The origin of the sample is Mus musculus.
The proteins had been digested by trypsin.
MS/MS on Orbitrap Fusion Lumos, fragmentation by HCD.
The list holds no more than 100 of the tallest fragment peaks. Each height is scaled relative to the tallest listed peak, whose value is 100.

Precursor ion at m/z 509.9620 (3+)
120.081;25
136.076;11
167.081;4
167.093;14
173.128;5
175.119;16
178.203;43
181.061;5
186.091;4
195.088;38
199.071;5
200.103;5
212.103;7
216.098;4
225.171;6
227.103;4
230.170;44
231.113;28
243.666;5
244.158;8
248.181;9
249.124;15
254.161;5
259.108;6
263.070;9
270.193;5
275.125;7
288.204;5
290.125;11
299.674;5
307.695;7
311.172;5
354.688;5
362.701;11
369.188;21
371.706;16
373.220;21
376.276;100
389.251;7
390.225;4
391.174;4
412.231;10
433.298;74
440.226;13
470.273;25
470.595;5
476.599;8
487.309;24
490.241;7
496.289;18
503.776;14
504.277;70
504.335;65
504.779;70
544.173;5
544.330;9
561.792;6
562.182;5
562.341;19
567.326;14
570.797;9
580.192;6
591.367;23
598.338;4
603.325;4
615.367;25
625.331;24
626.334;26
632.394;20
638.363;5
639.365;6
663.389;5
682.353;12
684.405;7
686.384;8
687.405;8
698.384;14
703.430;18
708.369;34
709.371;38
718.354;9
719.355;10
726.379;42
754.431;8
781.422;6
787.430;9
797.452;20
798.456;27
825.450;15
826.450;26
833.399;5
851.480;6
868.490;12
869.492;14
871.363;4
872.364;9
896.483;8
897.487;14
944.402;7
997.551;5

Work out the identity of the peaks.
175.119 is b3-H2O++, 230.170 is tag ion, 244.158 is y2-NH3++, 270.193 is b2, 354.688 is b6-H2O++, 376.276 is y1, 487.309 is y2-NH3, 496.289 is b4, 503.776 is b9-H2O++, 504.335 is y2, 615.367 is y3-NH3, 625.331 is b5, 632.394 is y3, 686.384 is y10++, 698.384 is a6, 703.430 is y4, 708.369 is b6-H2O, 726.379 is b6, 797.452 is a7, 825.450 is b7, 868.490 is a8, 896.483 is b8

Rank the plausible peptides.
RLPEETVAQQK(tmt)
Conf.: high

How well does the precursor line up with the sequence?
Compared with the calculated m/z (509.9613), the error amounts to +1.5 ppm.

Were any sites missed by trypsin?
1 left uncut: after R1.